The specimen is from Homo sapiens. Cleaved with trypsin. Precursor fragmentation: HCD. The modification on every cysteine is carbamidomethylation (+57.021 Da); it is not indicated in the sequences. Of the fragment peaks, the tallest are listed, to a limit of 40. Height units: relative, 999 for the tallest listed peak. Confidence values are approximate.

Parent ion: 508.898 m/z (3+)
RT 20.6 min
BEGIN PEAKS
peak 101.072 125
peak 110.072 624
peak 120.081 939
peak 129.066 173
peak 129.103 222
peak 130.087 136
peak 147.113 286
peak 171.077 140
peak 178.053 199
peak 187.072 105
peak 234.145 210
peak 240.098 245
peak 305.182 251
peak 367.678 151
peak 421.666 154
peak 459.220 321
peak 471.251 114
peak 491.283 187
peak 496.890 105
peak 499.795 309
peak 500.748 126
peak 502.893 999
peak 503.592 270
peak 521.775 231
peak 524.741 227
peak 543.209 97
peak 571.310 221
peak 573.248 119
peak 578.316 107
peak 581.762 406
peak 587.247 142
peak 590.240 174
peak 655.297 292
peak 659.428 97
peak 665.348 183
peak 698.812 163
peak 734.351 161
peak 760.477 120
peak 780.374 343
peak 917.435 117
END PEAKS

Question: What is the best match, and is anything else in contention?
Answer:
1. QSFNMHDSSSVASK (99%)

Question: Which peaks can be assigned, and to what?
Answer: 101.072 -> a1 | 110.072 -> Imm-H | 120.081 -> Imm-F | 129.103 -> y1-H2O | 130.087 -> y1-NH3 | 147.113 -> y1 | 234.145 -> y2 | 305.182 -> y3 | 421.666 -> b7-H2O^2+ | 459.220 -> y9^2+ | 491.283 -> y5 | 502.893 -> precursor-H2O^3+ | 524.741 -> y10^2+ | 573.248 -> y11-NH3^2+ | 578.316 -> y6 | 581.762 -> y11^2+ | 590.240 -> b5-H2O | 655.297 -> y12^2+ | 665.348 -> y7 | 698.812 -> y13^2+ | 780.374 -> y8 | 917.435 -> y9

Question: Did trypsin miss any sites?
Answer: None.

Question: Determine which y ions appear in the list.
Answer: y1, y2, y3, y5, y6, y7, y8, y9, y10, y11, y12 and y13.

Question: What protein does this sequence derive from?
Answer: Atos homolog protein A (ATOSA, Q32MH5), residues 506 to 519.

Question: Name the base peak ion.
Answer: The identity of the m/z 502.893 peak is precursor-H2O^3+: the whole peptide after loss of water.